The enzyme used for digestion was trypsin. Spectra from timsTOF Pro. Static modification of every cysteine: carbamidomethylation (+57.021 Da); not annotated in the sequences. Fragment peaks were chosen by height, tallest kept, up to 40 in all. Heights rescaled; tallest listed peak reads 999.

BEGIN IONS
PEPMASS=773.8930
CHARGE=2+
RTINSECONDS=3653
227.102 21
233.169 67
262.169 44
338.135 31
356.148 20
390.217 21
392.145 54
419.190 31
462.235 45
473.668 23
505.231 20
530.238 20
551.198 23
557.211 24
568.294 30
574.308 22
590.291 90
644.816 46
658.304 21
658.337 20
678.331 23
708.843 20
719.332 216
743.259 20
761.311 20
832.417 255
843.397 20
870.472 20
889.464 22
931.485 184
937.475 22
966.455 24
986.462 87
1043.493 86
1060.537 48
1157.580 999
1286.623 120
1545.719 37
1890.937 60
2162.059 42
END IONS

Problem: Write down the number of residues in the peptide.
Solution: It contains 13 residues.

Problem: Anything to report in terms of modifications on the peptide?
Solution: None.

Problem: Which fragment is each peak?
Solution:
  462.235 y(4)
  590.291 y(5) +Q
  719.332 y(6) +E
  832.417 y(7) +L
  931.485 y(8) +V
  1060.537 y(9) +E
  1157.580 y(10) +P
  1286.623 y(11) +E
  1043.493 y(9)-NH3
  708.843 y(12)-NH3^2+
  227.102 EP internal
  338.135 EPE-H2O internal
  356.148 EPE internal
  568.294 PEVLE internal

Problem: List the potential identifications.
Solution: IFEPEVLEQESAR
Confidence in the match: near certain, 99%
Next best: n/a

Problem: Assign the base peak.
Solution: At m/z 1157.580: y(10), corresponding to the last 10 residues (PEVLEQESAR), charge 1+.

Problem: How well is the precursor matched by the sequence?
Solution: Calculation gives m/z 773.8910, hence an error of +2.6 ppm.